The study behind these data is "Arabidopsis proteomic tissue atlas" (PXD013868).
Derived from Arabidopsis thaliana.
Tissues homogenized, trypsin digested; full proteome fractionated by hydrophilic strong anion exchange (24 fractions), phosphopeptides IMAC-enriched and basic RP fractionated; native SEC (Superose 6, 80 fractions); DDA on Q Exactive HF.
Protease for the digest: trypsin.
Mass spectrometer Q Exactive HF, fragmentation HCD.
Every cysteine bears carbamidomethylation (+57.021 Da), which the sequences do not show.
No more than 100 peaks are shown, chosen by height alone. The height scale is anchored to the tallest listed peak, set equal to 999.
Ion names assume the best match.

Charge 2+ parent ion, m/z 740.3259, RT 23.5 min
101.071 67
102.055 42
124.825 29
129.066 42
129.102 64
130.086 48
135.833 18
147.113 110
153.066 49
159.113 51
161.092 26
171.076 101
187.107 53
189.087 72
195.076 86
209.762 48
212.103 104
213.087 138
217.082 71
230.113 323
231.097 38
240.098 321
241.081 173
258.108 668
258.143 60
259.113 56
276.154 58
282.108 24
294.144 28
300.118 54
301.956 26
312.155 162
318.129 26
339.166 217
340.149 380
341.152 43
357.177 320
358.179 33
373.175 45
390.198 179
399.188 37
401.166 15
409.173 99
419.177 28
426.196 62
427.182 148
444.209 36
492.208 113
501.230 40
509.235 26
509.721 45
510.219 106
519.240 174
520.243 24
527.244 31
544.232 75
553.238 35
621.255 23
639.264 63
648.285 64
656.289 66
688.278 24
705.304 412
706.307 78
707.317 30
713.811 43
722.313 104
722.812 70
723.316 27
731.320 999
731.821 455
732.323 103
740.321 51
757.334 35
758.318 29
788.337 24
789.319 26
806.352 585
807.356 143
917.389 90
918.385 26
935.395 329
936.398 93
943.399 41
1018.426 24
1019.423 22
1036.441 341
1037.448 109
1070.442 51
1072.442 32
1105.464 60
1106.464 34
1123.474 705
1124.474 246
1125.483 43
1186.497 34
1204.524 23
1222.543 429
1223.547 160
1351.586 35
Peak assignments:
y1 +K	147.11
y2 +E	276.15
y3 +N	390.20
y4 +E	519.24
y5 +E	648.29
y6 +G	705.30
y7 +T	806.35
y8 +E	935.40
y9 +T	1036.44
y10 +S	1123.47
y11 +V	1222.54
y12 +E	1351.59
b2 +QE	258.11
b3 +V	357.18
b4 +S	444.21
y1-18	129.10
y1-17	130.09
y2-18	258.14
y3-17	373.18
y4-18	501.23
y6-17	688.28
y7-18	788.34
y7-17	789.32
y8-18	917.39
y9-18	1018.43
y9-18(2+)	509.72
y10-18	1105.46
y10-18(2+)	553.24
y11-18	1204.52
b2-18	240.10
b2-17	241.08
b3-18	339.17
b3-17	340.15
b4-18	426.20
b4-17	427.18
b5-18	527.24
b6-18	656.29
b7-18	757.33
b7-17	758.32
b9-18	943.40
b10-18	1072.44
a1	101.07
a2	230.11
parent-18(2+)	731.32
parent(2+)	740.32
internal VS-28	159.11
internal ST-28	161.09
internal ST-18	171.08
internal VS	187.11
internal ST	189.09
internal TE-18	213.09
internal TE	231.10
internal STE-18	300.12
internal STE	318.13
internal STET	419.18
E immonium	102.06
b2 13C	259.11
b3-17 13C	341.15
b3 13C	358.18
y4 13C	520.24
y6 13C	706.31
y6 13C2	707.32
parent-18(2+) 13C	731.82
parent-18(2+) 13C2	732.32
y7 13C	807.36
y8-18 13C	918.39
y8 13C	936.40
y9-18 13C	1019.42
y9 13C	1037.45
y10-18 13C	1106.46
y10 13C	1124.47
y10 13C2	1125.48
y11 13C	1223.55
Putative IDs:
- QEVSTETGEENEK [very high, 99%]
Modifications: none | Chemical formula: C58H94N16O29 | Calculated mass: 1478.6373 Da | Precursor error: -0.0 ppm | Intensity explained: 87% | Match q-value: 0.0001 | Precursor neutral mass: 1478.637 Da